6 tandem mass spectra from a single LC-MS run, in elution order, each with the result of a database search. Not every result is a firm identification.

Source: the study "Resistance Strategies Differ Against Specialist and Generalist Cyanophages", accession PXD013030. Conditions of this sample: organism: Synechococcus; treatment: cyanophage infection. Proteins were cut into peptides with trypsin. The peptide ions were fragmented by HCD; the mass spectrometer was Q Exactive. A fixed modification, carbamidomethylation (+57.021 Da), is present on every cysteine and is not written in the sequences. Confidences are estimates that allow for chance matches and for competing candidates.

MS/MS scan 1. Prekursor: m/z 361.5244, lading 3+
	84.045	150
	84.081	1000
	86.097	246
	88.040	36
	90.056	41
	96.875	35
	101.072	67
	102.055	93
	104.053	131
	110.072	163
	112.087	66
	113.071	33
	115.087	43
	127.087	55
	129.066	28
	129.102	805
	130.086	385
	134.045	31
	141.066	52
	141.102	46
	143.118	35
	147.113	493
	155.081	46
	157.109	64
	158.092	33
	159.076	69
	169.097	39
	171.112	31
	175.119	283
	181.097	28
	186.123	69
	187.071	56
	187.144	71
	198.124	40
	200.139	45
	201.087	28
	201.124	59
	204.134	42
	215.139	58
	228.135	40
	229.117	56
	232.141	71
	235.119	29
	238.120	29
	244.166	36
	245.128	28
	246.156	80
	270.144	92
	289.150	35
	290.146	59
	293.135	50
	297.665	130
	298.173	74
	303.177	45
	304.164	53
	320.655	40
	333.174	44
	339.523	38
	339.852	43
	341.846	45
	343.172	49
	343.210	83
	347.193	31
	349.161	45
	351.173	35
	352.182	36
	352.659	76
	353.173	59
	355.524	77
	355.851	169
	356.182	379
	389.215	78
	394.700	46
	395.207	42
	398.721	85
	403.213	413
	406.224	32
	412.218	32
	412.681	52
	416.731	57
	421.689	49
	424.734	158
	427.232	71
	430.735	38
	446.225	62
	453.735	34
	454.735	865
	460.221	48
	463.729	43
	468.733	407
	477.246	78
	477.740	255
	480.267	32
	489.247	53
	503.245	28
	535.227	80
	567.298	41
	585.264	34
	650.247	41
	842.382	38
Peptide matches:
1. RHSGRPGGMK | 0.80
2. none of these | 0.20
Neutral mass: 1081.551 Da
Peak annotations:
- 84.081: imm. K-NH3
- 129.102: y(1)-H2O
- 147.113: y(1)
- 403.213: b(8) 2+
- 468.733: b(9) 2+
- 130.086: y(1)-NH3
- 355.851: precursor-NH3 3+
- 110.072: imm. H
- 104.053: imm. M
- 297.665: b(5) 2+
- 355.524: precursor-H2O 3+
- 112.087: imm. R-NH3
- 489.247: y(5)
- 343.172: y(7)-NH3 2+
- 460.221: b(9)-NH3 2+
- 394.700: b(8)-NH3 2+
- 395.207: y(8) 2+
- 289.150: b(5)-NH3 2+
- 245.128: y(5) 2+

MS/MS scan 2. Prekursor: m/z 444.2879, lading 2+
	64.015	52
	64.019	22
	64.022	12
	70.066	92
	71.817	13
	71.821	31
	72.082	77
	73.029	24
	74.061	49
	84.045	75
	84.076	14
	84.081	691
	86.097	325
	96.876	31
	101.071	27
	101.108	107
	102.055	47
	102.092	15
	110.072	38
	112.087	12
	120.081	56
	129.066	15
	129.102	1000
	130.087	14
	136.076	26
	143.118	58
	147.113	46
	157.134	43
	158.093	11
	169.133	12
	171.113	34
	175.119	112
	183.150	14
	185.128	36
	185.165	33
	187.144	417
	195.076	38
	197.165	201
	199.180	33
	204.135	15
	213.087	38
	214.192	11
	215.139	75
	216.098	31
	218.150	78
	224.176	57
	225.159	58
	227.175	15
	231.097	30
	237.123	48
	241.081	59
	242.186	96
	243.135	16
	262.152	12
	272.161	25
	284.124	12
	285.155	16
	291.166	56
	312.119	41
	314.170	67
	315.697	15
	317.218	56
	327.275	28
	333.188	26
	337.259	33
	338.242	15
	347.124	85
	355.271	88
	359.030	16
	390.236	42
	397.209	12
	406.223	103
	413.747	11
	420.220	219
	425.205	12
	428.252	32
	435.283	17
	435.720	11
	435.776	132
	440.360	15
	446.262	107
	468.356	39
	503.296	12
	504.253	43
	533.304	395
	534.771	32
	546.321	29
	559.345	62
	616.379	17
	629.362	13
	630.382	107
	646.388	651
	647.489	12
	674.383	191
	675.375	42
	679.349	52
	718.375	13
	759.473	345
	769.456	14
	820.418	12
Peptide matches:
1. KLILSASR | 0.99
Mass error: +1.4 ppm
Neutral mass: 886.561 Da
Peak annotations:
- 84.081: imm. K-NH3
- 646.388: y(6)
- 533.304: y(5)
- 759.473: y(7)
- 86.097: imm. L/I
- 420.220: y(4)
- 435.776: precursor-NH3 2+
- 175.119: y(1)
- 101.108: a(1)
- 242.186: b(2)
- 355.271: b(3)
- 225.159: b(2)-NH3
- 224.176: b(2)-H2O
- 468.356: b(4)
- 337.259: b(3)-H2O
- 327.275: a(3)
- 333.188: y(3)
- 272.161: internal LSA
- 435.283: precursor-H2O 2+
- 440.360: a(4)
- 338.242: b(3)-NH3
- 629.362: y(6)-NH3
- 112.087: imm. R-NH3
- 262.152: y(2)
- 158.093: y(1)-NH3
- 214.192: a(2)
Probable co-eluting peptide: EEALEVAK (2+, m/z 444.74): y(1) 147.113, y(2) 218.150, y(3) 317.218, y(4) 446.262, y(5) 559.345, y(6) 630.382

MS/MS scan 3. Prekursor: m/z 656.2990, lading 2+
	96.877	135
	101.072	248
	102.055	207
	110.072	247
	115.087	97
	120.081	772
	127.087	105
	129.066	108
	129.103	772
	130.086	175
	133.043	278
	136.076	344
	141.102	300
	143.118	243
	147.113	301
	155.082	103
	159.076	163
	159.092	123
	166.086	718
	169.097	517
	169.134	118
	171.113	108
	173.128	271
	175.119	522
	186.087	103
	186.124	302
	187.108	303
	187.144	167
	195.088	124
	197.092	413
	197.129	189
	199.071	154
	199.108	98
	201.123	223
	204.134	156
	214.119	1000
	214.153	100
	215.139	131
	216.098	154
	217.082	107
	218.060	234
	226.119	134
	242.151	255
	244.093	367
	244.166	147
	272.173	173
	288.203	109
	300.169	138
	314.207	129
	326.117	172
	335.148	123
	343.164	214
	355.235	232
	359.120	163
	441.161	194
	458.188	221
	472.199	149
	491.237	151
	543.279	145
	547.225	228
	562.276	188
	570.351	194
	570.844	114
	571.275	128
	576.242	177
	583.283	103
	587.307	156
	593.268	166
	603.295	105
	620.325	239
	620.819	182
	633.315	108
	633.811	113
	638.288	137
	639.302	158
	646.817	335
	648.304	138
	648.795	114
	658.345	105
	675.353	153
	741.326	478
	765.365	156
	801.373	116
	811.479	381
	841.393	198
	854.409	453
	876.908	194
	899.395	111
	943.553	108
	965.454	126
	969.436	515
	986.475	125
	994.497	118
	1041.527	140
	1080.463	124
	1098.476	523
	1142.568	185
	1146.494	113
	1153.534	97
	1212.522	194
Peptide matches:
1. HGWVIGDPDCR | 0.90
Mass error: +0.6 ppm
Neutral mass: 1310.583 Da
Peak annotations:
- 175.119: y(1)
- 133.043: imm. C(cam)
- 110.072: imm. H
- 547.225: y(4)
- 765.365: b(7)
- 195.088: b(2)
- 159.092: imm. W
- 335.148: y(2)

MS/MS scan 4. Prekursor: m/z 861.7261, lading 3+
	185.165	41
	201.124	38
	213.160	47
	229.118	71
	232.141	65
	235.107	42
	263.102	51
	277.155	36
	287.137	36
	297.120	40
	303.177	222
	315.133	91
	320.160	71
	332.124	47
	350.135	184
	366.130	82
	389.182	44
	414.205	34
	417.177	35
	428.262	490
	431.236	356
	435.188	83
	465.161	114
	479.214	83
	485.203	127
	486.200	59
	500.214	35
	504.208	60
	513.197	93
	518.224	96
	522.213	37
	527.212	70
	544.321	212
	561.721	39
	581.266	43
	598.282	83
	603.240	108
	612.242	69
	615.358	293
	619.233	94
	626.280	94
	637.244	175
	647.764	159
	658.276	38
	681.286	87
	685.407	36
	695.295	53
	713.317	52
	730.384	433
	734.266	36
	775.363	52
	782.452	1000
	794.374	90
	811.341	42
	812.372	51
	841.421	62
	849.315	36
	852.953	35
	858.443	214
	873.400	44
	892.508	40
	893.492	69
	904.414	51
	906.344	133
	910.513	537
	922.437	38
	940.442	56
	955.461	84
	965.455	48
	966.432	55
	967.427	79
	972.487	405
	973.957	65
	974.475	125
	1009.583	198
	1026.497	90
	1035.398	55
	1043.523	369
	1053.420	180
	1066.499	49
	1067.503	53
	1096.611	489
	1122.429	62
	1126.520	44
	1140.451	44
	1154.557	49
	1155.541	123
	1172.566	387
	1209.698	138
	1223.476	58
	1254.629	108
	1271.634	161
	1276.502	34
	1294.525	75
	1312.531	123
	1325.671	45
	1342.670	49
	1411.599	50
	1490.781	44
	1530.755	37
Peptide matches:
1. TAFDSDPDGFSTAVEANQDALQQR | 0.99
Mass error: +1.7 ppm
Neutral mass: 2582.156 Da
Peak annotations:
- 730.384: y(6)
- 972.487: y(8)
- 1172.566: y(10)
- 1043.523: y(9)
- 431.236: y(3)
- 615.358: y(5)
- 303.177: y(2)
- 858.443: y(7)
- 544.321: y(4)
- 350.135: internal FDS
- 1053.420: b(10)
- 637.244: b(6)
- 1271.634: y(11)
- 906.344: b(9)
- 1155.541: y(10)-NH3
- 1312.531: b(13)
- 465.161: internal FDSD
- 619.233: b(6)-H2O
- 315.133: internal EAN
- 1026.497: y(9)-NH3
- 955.461: y(8)-NH3
- 435.188: b(4)
- 1294.525: b(13)-H2O
- 229.118: internal VE
- 320.160: b(3)
- 973.957: y(18) 2+
- 841.421: y(7)-NH3
- 1122.429: b(11)-H2O
- 504.208: b(5)-H2O
- 1223.476: b(12)-H2O
- 1035.398: b(10)-H2O
- 263.102: internal FD
- 1411.599: b(14)
- 1154.557: y(10)-H2O
- 1342.670: y(12)
- 965.455: y(18)-NH3 2+
- 332.124: internal FDS-H2O
- 1140.451: b(11)
- 235.107: internal FS
- 297.120: internal EAN-H2O
- 201.124: internal VE-CO
- 1530.755: y(14)
- 417.177: b(4)-H2O
- 414.205: y(3)-NH3

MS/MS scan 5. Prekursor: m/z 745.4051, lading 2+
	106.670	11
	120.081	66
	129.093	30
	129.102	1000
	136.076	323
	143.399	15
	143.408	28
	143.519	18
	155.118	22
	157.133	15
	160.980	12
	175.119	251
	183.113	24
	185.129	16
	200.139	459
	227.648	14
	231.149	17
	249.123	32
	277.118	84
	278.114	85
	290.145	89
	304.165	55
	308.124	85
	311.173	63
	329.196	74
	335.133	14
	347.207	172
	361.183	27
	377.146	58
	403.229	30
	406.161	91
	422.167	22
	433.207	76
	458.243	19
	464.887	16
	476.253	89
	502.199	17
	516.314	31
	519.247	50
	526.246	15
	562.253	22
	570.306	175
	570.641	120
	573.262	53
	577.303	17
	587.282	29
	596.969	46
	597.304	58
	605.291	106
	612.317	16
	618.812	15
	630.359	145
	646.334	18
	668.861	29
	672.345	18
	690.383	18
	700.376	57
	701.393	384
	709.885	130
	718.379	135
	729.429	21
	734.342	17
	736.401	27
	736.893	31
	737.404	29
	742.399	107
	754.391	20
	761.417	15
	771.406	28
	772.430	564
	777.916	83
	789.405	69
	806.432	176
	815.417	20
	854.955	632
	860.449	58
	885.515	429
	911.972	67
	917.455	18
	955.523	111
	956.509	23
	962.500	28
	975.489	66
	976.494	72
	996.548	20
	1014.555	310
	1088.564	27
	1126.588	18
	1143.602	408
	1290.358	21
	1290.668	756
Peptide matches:
1. AKFEELAANLIDR | 0.99
Mass error: +1.3 ppm
Neutral mass: 1488.796 Da
Peak annotations:
- 1290.668: y(11)
- 772.430: y(7)
- 200.139: b(2)
- 885.515: y(8)
- 1143.602: y(10)
- 701.393: y(6)
- 1014.555: y(9)
- 175.119: y(1)
- 347.207: b(3)
- 630.359: y(5)
- 718.379: b(6)
- 709.885: y(12) 2+
- 605.291: b(5)
- 406.161: internal FEE
- 476.253: b(4)
- 290.145: y(2)
- 277.118: internal FE
- 329.196: b(3)-H2O
- 789.405: b(7)
- 120.081: imm. F
- 860.449: b(8)
- 519.247: internal FEEL
- 249.123: internal FE-CO
- 516.314: y(4)
- 736.893: precursor-NH3 2+
- 403.229: y(3)
- 587.282: b(5)-H2O
- 771.406: b(7)-H2O
- 736.401: precursor-H2O 2+
- 183.113: b(2)-NH3
- 996.548: y(9)-H2O
- 458.243: b(4)-H2O
- 690.383: a(6)
- 185.129: internal LA
- 157.133: internal LA-CO
- 761.417: a(7)

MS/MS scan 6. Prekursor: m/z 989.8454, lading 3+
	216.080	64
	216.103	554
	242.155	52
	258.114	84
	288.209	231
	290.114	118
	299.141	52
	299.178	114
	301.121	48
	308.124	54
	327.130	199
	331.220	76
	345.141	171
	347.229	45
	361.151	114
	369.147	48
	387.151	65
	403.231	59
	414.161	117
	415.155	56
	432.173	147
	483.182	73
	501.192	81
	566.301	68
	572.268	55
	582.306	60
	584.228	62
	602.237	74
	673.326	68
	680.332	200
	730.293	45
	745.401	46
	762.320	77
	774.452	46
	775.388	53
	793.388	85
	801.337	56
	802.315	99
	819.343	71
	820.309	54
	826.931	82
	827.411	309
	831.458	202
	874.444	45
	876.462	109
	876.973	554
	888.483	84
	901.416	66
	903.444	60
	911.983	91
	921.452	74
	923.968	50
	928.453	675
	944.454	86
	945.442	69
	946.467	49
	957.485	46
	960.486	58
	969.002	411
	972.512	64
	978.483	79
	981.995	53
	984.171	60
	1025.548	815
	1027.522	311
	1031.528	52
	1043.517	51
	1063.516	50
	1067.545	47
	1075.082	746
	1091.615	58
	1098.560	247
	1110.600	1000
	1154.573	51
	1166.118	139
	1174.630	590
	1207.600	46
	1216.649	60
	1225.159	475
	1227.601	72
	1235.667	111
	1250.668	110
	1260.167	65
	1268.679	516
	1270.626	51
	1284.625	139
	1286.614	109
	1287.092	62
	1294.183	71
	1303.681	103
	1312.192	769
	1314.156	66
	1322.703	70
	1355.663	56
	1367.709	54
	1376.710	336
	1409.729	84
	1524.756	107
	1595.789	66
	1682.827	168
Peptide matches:
1. NTESSTQAVINAVYVQVLGNAGYAGERR | 0.90
Mass error: +10.0 ppm
Neutral mass: 2966.514 Da
Peak annotations:
- 1110.600: y(21) 2+
- 1025.548: y(19) 2+
- 1312.192: y(25) 2+
- 1075.082: y(20) 2+
- 1174.630: y(22) 2+
- 1268.679: y(24) 2+
- 1225.159: y(23) 2+
- 969.002: y(18) 2+
- 1376.710: y(26) 2+
- 327.130: b(3)-H2O
- 345.141: b(3)
- 432.173: b(4)
- 1166.118: y(22)-NH3 2+
- 414.161: b(4)-H2O
- 876.462: y(16) 2+
- 1303.681: y(25)-NH3 2+
- 802.315: b(8)-NH3
- 911.983: y(17) 2+
- 826.931: y(15) 2+
- 501.192: b(5)-H2O
- 331.220: y(2)
- 602.237: b(6)-H2O
- 819.343: b(8)
- 1260.167: y(24)-NH3 2+
- 582.306: y(11) 2+
- 984.171: precursor-NH3 3+
- 1216.649: y(23)-NH3 2+
- 960.486: y(18)-NH3 2+
- 801.337: b(8)-H2O
- 1367.709: y(26)-H2O 2+
- 745.401: y(14) 2+
- 730.293: b(7)-H2O